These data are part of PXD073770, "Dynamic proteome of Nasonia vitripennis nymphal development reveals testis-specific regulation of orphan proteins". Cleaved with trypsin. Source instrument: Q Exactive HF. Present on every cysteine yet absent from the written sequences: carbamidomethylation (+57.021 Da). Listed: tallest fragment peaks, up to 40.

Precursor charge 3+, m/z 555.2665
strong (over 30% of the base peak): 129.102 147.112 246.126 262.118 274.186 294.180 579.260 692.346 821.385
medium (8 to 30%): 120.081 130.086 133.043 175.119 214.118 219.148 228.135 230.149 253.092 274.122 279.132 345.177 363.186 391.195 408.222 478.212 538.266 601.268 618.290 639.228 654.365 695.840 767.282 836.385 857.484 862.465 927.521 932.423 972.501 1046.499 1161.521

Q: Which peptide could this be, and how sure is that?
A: CLTKDPQELTDSEK
Est. probability: 99%

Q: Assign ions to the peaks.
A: y1 147.11; y3 363.19; y4 478.21; y5 579.26; y6 692.35; y7 821.39; y9 1046.50; y10 1161.52; y12 2+ 695.84; b2 274.12; b5 618.29; y1-H2O 129.10; y1-NH3 130.09; y3-H2O 345.18; y8-NH3 932.42; b5-NH3 601.27; a1 133.04; a2 246.13; int TK 230.15